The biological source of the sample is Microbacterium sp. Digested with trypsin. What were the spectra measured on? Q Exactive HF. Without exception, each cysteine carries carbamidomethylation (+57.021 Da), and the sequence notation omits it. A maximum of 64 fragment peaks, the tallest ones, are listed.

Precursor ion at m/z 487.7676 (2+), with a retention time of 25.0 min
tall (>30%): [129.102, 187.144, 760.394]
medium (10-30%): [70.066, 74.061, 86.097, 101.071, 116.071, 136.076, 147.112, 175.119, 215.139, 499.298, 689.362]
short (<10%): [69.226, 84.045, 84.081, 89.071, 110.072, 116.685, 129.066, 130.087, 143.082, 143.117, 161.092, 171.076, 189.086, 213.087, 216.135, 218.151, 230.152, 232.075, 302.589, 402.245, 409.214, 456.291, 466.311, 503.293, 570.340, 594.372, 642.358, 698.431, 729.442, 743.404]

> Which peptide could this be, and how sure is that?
{"TLAGETGAVR": "99%"}

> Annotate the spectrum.
175.119 = y(1) | 402.245 = y(4) | 503.293 = y(5) | 689.362 = y(7) | 760.394 = y(8) | 215.139 = b(2) | 74.061 = a(1) | 187.144 = a(2) | 101.071 = int AG-CO | 129.066 = int AG | 84.045 = Imm-E-H2O | 86.097 = Imm-L/I

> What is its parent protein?
Anthranilate phosphoribosyltransferase (trpD, A0A147F6D8, Microbacterium testaceum), residues 281 to 290; it is shared, with other genes numbering 1.

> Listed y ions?
y1, y4, y5, y7 and y8.

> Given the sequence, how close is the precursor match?
The expected m/z is 487.7669, making the error +1.4 ppm.

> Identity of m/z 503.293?
m/z 503.293 is labelled y(5), which refers to the last 5 residues (TGAVR), charge 1+.